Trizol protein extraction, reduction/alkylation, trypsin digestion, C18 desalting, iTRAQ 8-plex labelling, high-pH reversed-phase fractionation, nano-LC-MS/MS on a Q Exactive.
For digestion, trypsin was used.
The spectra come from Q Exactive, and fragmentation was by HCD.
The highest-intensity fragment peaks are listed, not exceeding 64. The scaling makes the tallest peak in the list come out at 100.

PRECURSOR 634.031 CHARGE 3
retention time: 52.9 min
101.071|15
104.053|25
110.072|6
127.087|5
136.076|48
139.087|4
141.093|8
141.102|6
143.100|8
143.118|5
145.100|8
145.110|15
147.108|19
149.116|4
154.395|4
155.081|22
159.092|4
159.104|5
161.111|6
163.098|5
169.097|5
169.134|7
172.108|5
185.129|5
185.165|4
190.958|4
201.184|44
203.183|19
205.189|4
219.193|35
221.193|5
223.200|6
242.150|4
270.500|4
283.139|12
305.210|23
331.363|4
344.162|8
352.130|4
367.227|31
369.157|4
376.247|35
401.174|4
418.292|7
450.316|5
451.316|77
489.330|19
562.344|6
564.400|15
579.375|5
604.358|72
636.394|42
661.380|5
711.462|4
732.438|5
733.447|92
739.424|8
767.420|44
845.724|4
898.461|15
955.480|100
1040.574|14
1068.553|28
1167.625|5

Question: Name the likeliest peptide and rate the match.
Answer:
  [iTRAQ8plex]-ALDYMGLVPGQK[iTRAQ8plex], probability 0.99

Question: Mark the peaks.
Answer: 101.071 [imm Q], 104.053 [imm M], 127.087 [internal PG-CO], 136.076 [imm Y], 155.081 [internal PG], 283.139 [internal PGQ], 305.210 [intact tag], 352.130 [internal YMG], 367.227 [y4²⁺], 376.247 [b1], 451.316 [y1], 489.330 [b2], 562.344 [y2-NH3], 579.375 [y2], 604.358 [b3], 636.394 [y3], 733.447 [y4], 739.424 [a4], 767.420 [b4], 898.461 [b5], 955.480 [b6], 1167.625 [b8]